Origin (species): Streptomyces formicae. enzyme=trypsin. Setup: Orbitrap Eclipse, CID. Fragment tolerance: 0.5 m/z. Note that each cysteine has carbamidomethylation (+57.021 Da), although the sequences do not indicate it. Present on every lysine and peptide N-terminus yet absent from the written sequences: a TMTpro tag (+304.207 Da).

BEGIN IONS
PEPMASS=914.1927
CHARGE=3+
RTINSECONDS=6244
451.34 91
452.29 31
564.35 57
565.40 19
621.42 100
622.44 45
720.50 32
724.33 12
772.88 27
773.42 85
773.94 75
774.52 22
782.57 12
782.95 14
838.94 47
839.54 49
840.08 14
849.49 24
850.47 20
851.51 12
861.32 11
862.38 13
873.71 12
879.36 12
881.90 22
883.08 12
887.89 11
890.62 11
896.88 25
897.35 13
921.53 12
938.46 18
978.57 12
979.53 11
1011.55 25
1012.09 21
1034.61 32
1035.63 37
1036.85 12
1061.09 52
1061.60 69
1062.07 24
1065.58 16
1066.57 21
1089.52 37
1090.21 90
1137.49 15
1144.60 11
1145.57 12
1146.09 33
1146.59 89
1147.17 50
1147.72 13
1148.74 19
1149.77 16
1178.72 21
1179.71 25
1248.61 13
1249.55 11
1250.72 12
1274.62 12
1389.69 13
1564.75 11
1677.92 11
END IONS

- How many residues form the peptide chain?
  Number of residues: 21.

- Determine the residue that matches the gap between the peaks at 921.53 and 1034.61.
  Difference 113.08, in line with leucine or isoleucine (L/I) (residue mass 113.08).

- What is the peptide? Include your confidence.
  1. M[Oxidation]LGDIAILTGGTVISEEVGLK (prob. 0.99)

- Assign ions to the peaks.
  451.34 -> y1, 564.35 -> y2, 621.42 -> y3, 720.50 -> y4, 849.49 -> y5, 978.57 -> y6, 1065.58 -> y7, 1178.72 -> y8, 921.53 -> b6, 1034.61 -> b7, 1248.61 -> b9, 838.94 -> b14 2+, 881.90 -> b15 2+, 1089.52 -> b19 2+, 1146.09 -> b20 2+, 1249.55 -> b9 isotope

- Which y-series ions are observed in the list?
  y1, y2, y3, y4, y5, y6, y7 and y8.

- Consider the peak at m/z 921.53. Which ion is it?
  For m/z 921.53, the assignment is b6: the first 6 residues (MLGDIA), charge 1+.

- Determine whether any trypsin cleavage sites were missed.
  No.